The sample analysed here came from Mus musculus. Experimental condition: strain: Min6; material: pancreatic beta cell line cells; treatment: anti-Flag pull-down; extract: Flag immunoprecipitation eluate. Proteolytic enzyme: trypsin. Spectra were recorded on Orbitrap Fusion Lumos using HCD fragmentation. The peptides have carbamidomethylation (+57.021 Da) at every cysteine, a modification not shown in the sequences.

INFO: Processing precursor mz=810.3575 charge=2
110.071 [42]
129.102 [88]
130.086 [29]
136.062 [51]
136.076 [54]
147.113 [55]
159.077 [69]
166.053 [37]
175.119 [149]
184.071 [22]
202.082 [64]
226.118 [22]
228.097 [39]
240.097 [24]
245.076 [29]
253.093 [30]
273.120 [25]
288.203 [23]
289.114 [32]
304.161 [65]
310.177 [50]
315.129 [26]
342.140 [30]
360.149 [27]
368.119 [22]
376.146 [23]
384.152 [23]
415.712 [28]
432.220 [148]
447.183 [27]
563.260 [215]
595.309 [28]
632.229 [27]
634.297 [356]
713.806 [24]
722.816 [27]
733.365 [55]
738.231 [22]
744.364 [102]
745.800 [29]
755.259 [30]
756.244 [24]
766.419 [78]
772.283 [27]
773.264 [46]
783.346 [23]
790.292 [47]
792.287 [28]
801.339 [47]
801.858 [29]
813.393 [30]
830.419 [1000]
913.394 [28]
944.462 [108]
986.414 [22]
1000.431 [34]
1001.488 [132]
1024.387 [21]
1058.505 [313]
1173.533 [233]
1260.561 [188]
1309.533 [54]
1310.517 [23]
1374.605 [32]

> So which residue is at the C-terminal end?
Arginine, symbol R.

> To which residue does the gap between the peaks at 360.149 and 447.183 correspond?
The difference is 87.034, which corresponds to serine (S), residue mass 87.032.

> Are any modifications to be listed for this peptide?
No, none to report.

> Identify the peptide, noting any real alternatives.
ASSNSDGGNPVAMQER [firm]

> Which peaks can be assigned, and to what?
175.119 = y1, 304.161 = y2, 432.220 = y3, 563.260 = y4, 634.297 = y5, 733.365 = y6, 830.419 = y7, 944.462 = y8, 1001.488 = y9, 1058.505 = y10, 1173.533 = y11, 1260.561 = y12, 1374.605 = y13, 159.077 = b2, 360.149 = b4, 447.183 = b5, 790.292 = b9, 986.414 = b11, 813.393 = y7-NH3, 722.816 = y14-NH3 2+, 228.097 = b3-H2O, 342.140 = b4-H2O, 772.283 = b9-H2O, 773.264 = b9-NH3, 184.071 = internal SN-H2O, 202.082 = internal SN, 289.114 = internal SSN, 376.146 = internal SSNS

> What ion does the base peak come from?
The identity of the m/z 830.419 peak is y7: the last 7 residues (PVAMQER), charge 1+.

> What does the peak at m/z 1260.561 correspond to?
Identity of m/z 1260.561: y12 - the last 12 residues (SDGGNPVAMQER), charge 1+.